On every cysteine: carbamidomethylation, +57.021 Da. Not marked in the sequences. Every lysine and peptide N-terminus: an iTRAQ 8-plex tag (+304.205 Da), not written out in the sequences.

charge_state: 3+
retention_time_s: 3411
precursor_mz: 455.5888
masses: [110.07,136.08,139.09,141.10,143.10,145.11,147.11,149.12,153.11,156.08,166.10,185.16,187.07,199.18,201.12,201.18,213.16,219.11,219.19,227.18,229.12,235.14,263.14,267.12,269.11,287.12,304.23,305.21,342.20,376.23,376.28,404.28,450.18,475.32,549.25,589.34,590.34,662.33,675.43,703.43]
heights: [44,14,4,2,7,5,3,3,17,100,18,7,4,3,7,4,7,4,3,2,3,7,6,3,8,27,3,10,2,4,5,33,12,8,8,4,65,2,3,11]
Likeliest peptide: VADLLVYMH
Confidence: 99%
Molecular formula: C56[13C]7H101N14[15N]O16S; Error: -2.3 ppm; Matched intensity: 83%; From protein: glyceraldehyde-3-phosphate dehydrogenase (phosphorylating) (Q8AY85); Position in protein: 193-201; Precursor neutral mass: 1363.745 Da; Peptide ends: one end was not made by the enzyme; Stretches of unproven order: none
Annotated peaks:
156.08 y1
287.12 y2
450.18 y3
549.25 y4
662.33 y5
404.28 b1
475.32 b2
590.34 b3
703.43 b4
269.11 y2-H2O
376.28 a1
675.43 a4
185.16 internal-LV-CO
187.07 internal-AD
199.18 internal-LL-CO
201.12 internal-DL-CO
213.16 internal-LV
227.18 internal-LL
229.12 internal-DL
235.14 internal-VY-CO
263.14 internal-VY
342.20 internal-DLL
110.07 Imm-H
136.08 Imm-Y
305.21 whole tag

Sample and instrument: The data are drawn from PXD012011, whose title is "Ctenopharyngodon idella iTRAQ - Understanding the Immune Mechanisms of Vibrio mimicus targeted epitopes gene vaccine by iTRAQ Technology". The sample analysed here came from Ctenopharyngodon idella. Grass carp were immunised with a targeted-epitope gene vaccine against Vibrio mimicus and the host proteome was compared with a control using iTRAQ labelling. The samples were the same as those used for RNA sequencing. Digested with trypsin. These spectra were measured on Q Exactive.